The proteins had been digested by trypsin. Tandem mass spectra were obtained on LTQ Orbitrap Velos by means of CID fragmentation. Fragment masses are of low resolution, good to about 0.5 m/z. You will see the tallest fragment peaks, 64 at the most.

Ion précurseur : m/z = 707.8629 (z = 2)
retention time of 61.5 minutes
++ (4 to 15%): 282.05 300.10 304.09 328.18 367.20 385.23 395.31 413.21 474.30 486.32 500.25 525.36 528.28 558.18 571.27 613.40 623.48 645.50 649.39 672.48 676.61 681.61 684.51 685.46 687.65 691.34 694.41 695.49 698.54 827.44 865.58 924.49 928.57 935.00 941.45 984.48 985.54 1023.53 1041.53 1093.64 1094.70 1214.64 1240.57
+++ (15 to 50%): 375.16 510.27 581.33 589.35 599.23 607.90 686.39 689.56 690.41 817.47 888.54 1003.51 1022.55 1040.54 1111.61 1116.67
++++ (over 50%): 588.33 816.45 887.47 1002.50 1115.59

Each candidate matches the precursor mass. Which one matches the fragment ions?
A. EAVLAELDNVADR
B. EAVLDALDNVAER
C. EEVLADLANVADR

Choose B, EAVLDALDNVAER.

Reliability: secure
Marked peaks: 304.09 (y2), 375.16 (y3), 474.30 (y4), 588.33 (y5), 816.45 (y7), 887.47 (y8), 1002.50 (y9), 1115.59 (y10), 1214.64 (y11), 607.90 (y11(2+)), 300.10 (b3), 413.21 (b4), 528.28 (b5), 599.23 (b6), 827.44 (b8), 941.45 (b9), 1040.54 (b10), 1111.61 (b11), 1240.57 (b12), 571.27 (y5-NH3), 686.39 (y6-NH3), 984.48 (y9-H2O), 282.05 (b3-H2O), 395.31 (b4-H2O), 510.27 (b5-H2O), 581.33 (b6-H2O), 694.41 (b7-H2O), 924.49 (b9-NH3), 1022.55 (b10-H2O), 1093.64 (b11-H2O), 1094.70 (b11-NH3), 385.23 (a4), 500.25 (a5), 589.35 (y5+i), 817.47 (y7+i), 888.54 (y8+i), 1003.51 (y9+i), 1041.53 (b10+i), 1116.67 (y10+i)